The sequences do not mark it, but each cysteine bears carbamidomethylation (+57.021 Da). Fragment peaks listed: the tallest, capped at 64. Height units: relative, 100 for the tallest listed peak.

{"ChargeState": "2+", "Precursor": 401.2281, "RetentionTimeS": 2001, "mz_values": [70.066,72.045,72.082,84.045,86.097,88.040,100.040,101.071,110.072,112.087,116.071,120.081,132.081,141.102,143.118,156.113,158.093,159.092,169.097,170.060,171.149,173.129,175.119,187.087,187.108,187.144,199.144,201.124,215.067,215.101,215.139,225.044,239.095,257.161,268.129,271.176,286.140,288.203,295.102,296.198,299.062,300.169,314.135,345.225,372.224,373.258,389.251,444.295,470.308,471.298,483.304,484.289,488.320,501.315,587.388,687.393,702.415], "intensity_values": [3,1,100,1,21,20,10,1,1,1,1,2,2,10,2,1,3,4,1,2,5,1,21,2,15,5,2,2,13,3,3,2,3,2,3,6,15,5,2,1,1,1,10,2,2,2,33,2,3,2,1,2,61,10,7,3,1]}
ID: (+42.01)-GDVVTIR - near certain
Matched intensity: 84% | Bonds covered: 6 of 6 | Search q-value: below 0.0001 | Precursor neutral mass: 800.442 Da | Residues the ladder does not order: none
Ions assigned: 175.12 -> y1, 288.20 -> y2, 389.25 -> y3, 488.32 -> y4, 587.39 -> y5, 702.42 -> y6, 100.04 -> b1, 215.07 -> b2, 314.14 -> b3, 158.09 -> y1-NH3, 271.18 -> y2-NH3, 372.22 -> y3-NH3, 470.31 -> y4-H2O, 471.30 -> y4-NH3, 72.05 -> a1, 286.14 -> a3, 171.15 -> int(VV-CO), 173.13 -> int(VT-CO), 187.11 -> int(DV-CO), 187.14 -> int(TI-CO), 199.14 -> int(VV), 201.12 -> int(VT), 215.10 -> int(DV), 215.14 -> int(TI), 72.08 -> V immonium, 86.10 -> L/I immonium, 88.04 -> D immonium, 112.09 -> R-NH3 immonium

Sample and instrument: The protease here was trypsin. Fragmented by HCD.